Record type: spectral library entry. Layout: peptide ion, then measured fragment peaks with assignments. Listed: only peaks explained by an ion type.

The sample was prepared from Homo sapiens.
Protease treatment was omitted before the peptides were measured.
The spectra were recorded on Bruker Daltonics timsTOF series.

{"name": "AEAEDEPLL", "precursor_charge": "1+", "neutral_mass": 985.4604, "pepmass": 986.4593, "peak_list": [[245.072,19,"internal ED"],[330.124,10,"internal EAE"],[342.127,10,"internal DEP"],[342.233,80,"y3"],[401.163,21,"b4"],[445.155,44,"internal EAED"],[471.274,27,"y4"],[498.179,33,"b5-H2O"],[516.189,55,"b5"],[586.307,10,"y5"],[617.239,37,"a6"],[627.224,56,"b6-H2O"],[645.231,100,"b6"],[742.283,29,"b7"],[786.371,12,"y7"],[855.371,53,"b8"],[968.448,39,"prec-H2O"]]}
Est. probability: 99%

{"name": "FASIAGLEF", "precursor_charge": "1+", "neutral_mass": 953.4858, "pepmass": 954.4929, "peak_list": [[295.125,18,"y2"],[306.135,40,"b3"],[343.194,23,"internal ASIA"],[490.255,25,"b5"],[519.278,67,"a6"],[529.270,55,"b6-H2O"],[536.264,48,"y5"],[547.275,100,"b6"],[632.370,73,"a7"],[642.353,87,"b7-H2O"],[660.364,63,"b7"],[936.439,23,"prec-H2O"]]}
Est. probability: 90%
Alternative assignments: ASFLQLFE, probability 5%